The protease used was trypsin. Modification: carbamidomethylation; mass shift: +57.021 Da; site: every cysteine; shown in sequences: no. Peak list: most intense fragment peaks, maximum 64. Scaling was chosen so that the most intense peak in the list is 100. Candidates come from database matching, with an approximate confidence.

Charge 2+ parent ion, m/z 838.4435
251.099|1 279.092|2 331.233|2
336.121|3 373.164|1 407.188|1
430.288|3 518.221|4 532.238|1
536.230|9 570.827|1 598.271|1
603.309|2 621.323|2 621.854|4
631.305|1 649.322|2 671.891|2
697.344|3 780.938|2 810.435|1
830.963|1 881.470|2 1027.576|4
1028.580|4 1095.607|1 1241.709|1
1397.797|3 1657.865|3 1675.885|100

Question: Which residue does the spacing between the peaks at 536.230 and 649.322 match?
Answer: Gap: 113.092 | Match: leucine or isoleucine (L/I) | Residue mass: 113.084

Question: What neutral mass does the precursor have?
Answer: In daltons, 1674.872, from (m/z − 1.00728) × 2.

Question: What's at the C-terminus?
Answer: That is lysine (K).

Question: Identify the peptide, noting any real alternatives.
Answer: DYGVTLPQKEDVIAK (99%)

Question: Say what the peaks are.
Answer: 1675.89 -> parent, 536.23 -> b5, 1028.58 -> y9 isotope, 1027.58 -> y9, 518.22 -> b5-H2O, 1397.80 -> y13, 336.12 -> b3, 279.09 -> b2, 649.32 -> b6, 331.23 -> y3, 621.32 -> a6, 780.94 -> y14++, 570.83 -> y10++, 631.31 -> b6-H2O, 251.10 -> a2, 1241.71 -> y11

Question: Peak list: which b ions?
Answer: b2, b3, b5 and b6.

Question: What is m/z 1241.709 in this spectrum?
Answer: m/z 1241.709 is identified as y11, representing the last 11 residues (TLPQKEDVIAK), charge 1+.

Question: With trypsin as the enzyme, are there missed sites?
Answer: The number of missed sites is 1: after K9.